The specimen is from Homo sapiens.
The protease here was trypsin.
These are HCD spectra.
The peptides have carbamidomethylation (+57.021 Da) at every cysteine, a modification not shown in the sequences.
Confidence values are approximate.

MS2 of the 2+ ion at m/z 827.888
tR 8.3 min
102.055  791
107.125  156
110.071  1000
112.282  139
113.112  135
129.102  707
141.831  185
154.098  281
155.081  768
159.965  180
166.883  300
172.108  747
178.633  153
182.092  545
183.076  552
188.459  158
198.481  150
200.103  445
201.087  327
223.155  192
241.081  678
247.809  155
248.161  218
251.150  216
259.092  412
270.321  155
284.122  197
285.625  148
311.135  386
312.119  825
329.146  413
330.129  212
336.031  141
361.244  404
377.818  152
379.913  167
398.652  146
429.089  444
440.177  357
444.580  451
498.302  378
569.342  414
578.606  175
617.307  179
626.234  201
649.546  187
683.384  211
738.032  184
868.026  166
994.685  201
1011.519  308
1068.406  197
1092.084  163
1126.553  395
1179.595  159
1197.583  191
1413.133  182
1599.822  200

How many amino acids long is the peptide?
15 residues in total.

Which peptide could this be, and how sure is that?
QAEEADEQANAHLTK
Assignment confidence: 99%

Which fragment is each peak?
immonium H 110.071, b3-17 312.119, immonium E 102.055, a2 172.108, y1-18 129.102, internal EE-18 241.081, b2-17 183.076, b2-18 182.092, b2 200.103, y5 569.342, b3 329.146, internal EE 259.092, y3 361.244, y10 1126.553, b3-18 311.135, y4 498.302, b4-18 440.177, internal AE 201.087, y9 1011.519, y2 248.161, internal HL 251.150, internal AEE 330.129, y6 683.384, b6-18 626.234, internal HL-28 223.155, y11 1197.583

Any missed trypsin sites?
Zero missed sites.

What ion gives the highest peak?
It is immonium H at m/z 110.071: the immonium ion of histidine.